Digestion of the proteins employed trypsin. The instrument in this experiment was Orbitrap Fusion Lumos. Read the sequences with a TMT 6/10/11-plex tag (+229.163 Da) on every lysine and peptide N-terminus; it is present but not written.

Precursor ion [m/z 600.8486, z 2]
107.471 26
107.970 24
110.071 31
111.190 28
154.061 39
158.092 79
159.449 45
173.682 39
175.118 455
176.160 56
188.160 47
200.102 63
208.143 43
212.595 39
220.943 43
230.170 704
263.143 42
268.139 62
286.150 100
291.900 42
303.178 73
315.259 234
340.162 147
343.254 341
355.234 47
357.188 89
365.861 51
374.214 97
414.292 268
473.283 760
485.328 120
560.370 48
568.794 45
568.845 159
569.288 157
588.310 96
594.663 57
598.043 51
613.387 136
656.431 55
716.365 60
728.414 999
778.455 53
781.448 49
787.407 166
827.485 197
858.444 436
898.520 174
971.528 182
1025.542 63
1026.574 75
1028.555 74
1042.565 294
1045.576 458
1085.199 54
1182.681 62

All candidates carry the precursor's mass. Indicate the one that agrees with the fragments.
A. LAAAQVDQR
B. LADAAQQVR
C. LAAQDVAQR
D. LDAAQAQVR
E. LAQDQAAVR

LAAQDVAQR, option C.

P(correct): 99%
Ions assigned: 158.092 (y1-NH3), 175.118 (y1), 200.102 (internal AQ), 230.170 (tag ion), 286.150 (y2-NH3), 303.178 (y2), 315.259 (a1), 343.254 (b1), 357.188 (y3-NH3), 374.214 (y3), 414.292 (b2), 473.283 (y4), 485.328 (b3), 588.310 (y5), 613.387 (b4), 716.365 (y6), 728.414 (b5), 787.407 (y7), 827.485 (b6), 858.444 (y8), 898.520 (b7), 1026.574 (b8)